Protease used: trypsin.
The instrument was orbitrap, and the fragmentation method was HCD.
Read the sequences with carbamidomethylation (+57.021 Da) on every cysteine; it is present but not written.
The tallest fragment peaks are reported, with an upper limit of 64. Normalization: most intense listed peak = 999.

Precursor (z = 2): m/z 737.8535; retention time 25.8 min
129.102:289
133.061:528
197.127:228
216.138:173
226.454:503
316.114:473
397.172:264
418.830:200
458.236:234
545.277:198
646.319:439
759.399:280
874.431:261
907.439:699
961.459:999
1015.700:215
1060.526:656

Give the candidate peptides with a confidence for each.
EGEVVSDLSTPEGR
Confidence: almost certain
Other candidates: none found

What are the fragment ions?
b3: 316.114
b4-H2O: 397.172
y4: 458.236
y6: 646.319
y7: 759.399
y8: 874.431
y9: 961.459
y10: 1060.526

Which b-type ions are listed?
b3.